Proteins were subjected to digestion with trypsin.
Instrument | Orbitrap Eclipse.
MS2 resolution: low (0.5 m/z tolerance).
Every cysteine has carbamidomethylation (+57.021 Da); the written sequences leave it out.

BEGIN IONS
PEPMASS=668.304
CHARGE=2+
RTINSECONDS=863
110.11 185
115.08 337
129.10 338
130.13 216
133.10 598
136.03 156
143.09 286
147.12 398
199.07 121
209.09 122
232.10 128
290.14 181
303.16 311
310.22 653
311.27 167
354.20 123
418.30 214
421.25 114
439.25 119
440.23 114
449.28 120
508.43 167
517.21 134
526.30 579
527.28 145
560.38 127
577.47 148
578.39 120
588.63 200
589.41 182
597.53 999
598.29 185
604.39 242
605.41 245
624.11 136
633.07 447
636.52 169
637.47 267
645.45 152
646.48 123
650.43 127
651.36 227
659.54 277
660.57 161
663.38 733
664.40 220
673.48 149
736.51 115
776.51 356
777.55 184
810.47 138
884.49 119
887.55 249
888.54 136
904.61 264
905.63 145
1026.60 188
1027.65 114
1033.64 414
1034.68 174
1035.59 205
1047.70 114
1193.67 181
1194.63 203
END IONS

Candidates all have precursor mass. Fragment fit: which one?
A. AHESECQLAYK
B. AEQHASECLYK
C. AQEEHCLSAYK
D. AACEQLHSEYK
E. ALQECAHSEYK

Answer: D (AACEQLHSEYK). b and y ions matched in the spectrum: 7 for A, 5 for B, 5 for C, 19 for D and 10 for E.

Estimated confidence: 99%
Interpreted peaks: 147.12 y1 | 310.22 y2 | 439.25 y3 | 526.30 y4 | 663.38 y5 | 776.51 y6 | 904.61 y7 | 1033.64 y8 | 1193.67 y9 | 597.53 y9++ | 633.07 y10++ | 143.09 b2 | 303.16 b3 | 560.38 b5 | 673.48 b6 | 810.47 b7 | 449.28 b8++ | 1026.60 b9 | 129.10 y1-H2O | 421.25 y3-H2O | 115.08 a2 | 659.54 precursor-H2O++ | 110.11 immonium H | 136.03 immonium Y | 527.28 y4 iso1 | 664.40 y5 iso1 | 777.55 y6 iso1 | 905.63 y7 iso1 | 1027.65 b9 iso1 | 1034.68 y8 iso1